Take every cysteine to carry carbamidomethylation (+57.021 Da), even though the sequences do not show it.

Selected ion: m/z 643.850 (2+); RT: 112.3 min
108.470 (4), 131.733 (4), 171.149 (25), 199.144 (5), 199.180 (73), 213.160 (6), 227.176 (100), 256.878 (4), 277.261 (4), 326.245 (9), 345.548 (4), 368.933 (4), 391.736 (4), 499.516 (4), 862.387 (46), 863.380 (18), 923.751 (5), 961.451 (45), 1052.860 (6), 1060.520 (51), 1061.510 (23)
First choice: ILVTSFNHMPK, 60%
Precursor neutral mass: 1285.685 Da
Peak identities:
227.176,b2
199.180,a2
1060.520,y9
961.451,y8
326.245,b3
213.160,int. LV

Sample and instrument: Species listed for the study: Homo sapiens and Mus musculus. 5 µl CSF digested with LysC/trypsin in deoxycholate buffer, reduced/alkylated, STAGE-tip C18 desalted; nanoLC C18 30 cm column, 200 min gradient, Q Exactive top-10 data-dependent acquisition, label-free quantification. Conditions of this sample: material: cerebrospinal fluid. enzyme=trypsin. The measurements used Q Exactive as the mass spectrometer and HCD for fragmentation.